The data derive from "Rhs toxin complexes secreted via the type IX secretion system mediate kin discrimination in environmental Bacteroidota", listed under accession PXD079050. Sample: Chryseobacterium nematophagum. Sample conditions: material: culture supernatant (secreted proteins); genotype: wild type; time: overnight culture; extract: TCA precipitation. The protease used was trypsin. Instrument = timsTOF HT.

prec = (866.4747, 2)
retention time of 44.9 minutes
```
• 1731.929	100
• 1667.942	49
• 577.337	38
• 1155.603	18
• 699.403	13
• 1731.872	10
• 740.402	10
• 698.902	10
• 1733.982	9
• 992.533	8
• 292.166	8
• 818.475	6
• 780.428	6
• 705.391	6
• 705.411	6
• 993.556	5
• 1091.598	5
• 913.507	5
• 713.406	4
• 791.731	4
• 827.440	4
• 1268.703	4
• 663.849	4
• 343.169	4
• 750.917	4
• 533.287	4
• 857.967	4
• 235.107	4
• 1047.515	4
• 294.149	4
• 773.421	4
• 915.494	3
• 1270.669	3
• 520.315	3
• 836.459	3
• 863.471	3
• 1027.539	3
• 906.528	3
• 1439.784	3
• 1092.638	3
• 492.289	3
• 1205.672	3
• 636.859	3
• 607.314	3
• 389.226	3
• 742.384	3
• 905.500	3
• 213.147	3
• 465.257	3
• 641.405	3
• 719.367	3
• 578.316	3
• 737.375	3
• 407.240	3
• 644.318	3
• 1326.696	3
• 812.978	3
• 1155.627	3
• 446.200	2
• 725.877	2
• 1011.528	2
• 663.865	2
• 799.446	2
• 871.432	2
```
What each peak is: y2 +M[Oxidation]K (294.149), y3 +I (407.240), y4 +L (520.315), y6 +GQ (705.391), y7 +I (818.475), y8 +S (905.500), y9 +S (992.533), y10 +Y (1155.603), y10(2+) (578.316), y11 +I (1268.703), y12(2+) +K (698.902), y13(2+) +Y (780.428), b5 (577.337), b6 +Y (740.402), b7 +S (827.440), b9 +SI (1027.539), parent-17(2+) (857.967), parent (1731.929), y12(2+) M+1 (699.403)
Sequence: TAYKIYSSIGQLIM[Oxidation]K, confident, 99%
PTMs: oxidation on M14; Theoretical neutral mass: 1730.9277 Da; From protein: T9SS C-terminal target domain-containing protein (D1632_17430, A0A3M7L5T4); Protein positions: 917-931; Taxon: Chryseobacterium nematophagum; Order not shown by the fragments: T1-A2, G10-Q11, M14-K15